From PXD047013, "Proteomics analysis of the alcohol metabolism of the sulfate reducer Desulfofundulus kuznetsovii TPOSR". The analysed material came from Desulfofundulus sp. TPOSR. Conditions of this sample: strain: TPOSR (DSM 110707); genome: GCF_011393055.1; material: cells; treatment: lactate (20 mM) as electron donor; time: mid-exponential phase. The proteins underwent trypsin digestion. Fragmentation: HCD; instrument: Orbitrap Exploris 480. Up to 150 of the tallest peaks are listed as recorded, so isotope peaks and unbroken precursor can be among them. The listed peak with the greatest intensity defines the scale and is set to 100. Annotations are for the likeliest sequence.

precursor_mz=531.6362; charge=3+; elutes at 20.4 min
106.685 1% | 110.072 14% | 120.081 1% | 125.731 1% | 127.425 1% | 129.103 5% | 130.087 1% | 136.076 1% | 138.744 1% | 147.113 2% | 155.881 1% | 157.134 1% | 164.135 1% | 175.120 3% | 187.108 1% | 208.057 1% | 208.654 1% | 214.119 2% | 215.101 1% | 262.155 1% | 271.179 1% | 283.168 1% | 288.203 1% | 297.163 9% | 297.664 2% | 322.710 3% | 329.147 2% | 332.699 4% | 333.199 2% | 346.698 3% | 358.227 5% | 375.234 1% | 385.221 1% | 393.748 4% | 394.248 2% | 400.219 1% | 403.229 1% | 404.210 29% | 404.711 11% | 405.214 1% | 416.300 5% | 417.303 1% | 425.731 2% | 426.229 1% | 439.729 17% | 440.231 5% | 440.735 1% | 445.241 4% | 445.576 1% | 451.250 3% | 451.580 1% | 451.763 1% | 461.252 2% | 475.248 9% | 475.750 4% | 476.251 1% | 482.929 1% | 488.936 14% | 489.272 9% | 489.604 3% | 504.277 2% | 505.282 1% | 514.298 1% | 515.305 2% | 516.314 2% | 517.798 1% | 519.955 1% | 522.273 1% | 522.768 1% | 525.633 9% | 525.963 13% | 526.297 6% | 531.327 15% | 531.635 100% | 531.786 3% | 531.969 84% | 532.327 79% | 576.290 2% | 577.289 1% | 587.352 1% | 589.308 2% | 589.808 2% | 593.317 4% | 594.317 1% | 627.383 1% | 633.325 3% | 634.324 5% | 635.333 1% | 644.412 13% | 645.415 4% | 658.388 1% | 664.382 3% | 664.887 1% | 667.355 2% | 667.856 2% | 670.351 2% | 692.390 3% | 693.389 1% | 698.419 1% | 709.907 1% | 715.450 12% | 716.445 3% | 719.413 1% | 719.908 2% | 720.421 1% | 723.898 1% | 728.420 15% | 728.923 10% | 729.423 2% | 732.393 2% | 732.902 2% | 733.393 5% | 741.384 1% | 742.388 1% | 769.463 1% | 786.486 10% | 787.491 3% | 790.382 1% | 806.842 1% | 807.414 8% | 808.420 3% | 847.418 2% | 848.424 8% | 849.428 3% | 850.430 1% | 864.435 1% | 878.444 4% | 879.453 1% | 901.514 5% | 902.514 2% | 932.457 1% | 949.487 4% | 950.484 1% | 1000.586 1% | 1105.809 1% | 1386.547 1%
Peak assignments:
* 147.113 = y1 +K
* 416.300 = y3 +RL
* 208.654 = y3^2+
* 644.412 = y5 +LD
* 322.710 = y5^2+
* 715.450 = y6 +A
* 358.227 = y6^2+
* 786.486 = y7 +A
* 393.748 = y7^2+
* 901.514 = y8 +D
* 1000.586 = y9 +V
* 728.420 = y13^2+
* 593.317 = b5
* 297.163 = b5^2+
* 692.390 = b6 +V
* 346.698 = b6^2+
* 807.414 = b7 +D
* 404.210 = b7^2+
* 878.444 = b8 +A
* 439.729 = b8^2+
* 949.487 = b9 +A
* 475.248 = b9^2+
* 589.308 = b11^2+ +LD
* 667.355 = b12^2+ +R
* 723.898 = b13^2+ +L
* 129.103 = y1-18
* 130.087 = y1-17
* 514.298 = y4-17
* 627.383 = y5-17
* 698.419 = y6-17
* 769.463 = y7-17
* 719.413 = y13-18^2+
* 719.908 = y13-17^2+
* 576.290 = b5-17
* 790.382 = b7-17
* 932.457 = b9-17
* 525.633 = parent-18^3+
* 525.963 = parent-17^3+
* 531.635 = parent^3+
* 385.221 = LDR internal
* 110.072 = H immonium
* 297.664 = b5^2+ iso1
* 394.248 = y7^2+ iso1
* 404.711 = b7^2+ iso1
* 405.214 = b7^2+ iso2
* 417.303 = y3 iso1
* 440.231 = b8^2+ iso1
* 440.735 = b8^2+ iso2
* 475.750 = b9^2+ iso1
* 476.251 = b9^2+ iso2
* 526.297 = parent-17^3+ iso1
* 531.969 = parent^3+ iso1
* 577.289 = b5-17 iso1
* 589.808 = b11^2+ iso1
* 594.317 = b5 iso1
* 645.415 = y5 iso1
* 667.856 = b12^2+ iso1
* 693.389 = b6 iso1
* 728.923 = y13^2+ iso1
* 729.423 = y13^2+ iso2
* 787.491 = y7 iso1
* 808.420 = b7 iso1
* 879.453 = b8 iso1
* 902.514 = y8 iso1
* 950.484 = b9 iso1
Proposed peptide: HGRLEVDAALDRLK (confident)
Molecular formula: C68H117N23O21; Calculated mass: 1591.8794 Da; Bonds covered: 9 of 13; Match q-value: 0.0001; From protein: PurE domain-containing protein (SAMN02745219_01154, A0A1M6E987); Neutral mass: 1591.887 Da
Probable second peptide in the scan: GGVDVEELSR/2 at m/z 530.77, with y1 175.120, b3 214.119, b4 329.147, y3 375.234, y4 504.277, y5 633.325, y6 732.393, y7 847.418